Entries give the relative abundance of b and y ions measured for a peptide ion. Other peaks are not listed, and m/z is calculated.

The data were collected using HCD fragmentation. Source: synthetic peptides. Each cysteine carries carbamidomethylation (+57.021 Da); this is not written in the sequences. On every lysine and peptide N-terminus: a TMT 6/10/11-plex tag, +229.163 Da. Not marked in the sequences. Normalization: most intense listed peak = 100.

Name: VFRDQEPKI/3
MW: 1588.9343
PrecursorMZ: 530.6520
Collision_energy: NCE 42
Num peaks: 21
132.102 5 y1+
293.710 6 y3++
316.708 8 b3++
329.239 33 b1+
374.221 36 b4++
438.250 7 b5++
476.307 20 b2+
489.360 23 y2+
502.772 26 b6++
551.298 5 b7++
557.825 2 y7++
586.413 100 y3+
631.359 9 y8++
632.408 3 b3+
715.455 7 y4+
747.435 21 b4+
843.514 5 y5+
875.494 2 b5+
958.541 4 y6+
1004.536 6 b6+
1101.589 2 b7+

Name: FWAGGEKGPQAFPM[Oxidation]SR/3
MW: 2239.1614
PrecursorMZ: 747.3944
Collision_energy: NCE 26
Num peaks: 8
377.239 2 b1+
617.853 2 b7++
646.364 1 b8++
682.371 1 y10++
748.398 100 b5+
794.438 2 b11++
867.972 3 b12++
932.472 1 y15++

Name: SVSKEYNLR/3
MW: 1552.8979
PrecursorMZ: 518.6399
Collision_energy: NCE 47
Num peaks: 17
175.119 100 y1+
288.203 12 y2+
317.202 29 b1+
402.246 6 y3+
416.271 19 b2+
430.784 29 b4++
495.305 61 b5++
503.303 11 b3+
526.309 3 y6++
565.309 26 y4+
569.825 6 y7++
576.837 10 b6++
619.359 5 y8++
633.858 18 b7++
690.400 11 b8++
694.352 9 y5+
1138.642 2 y7+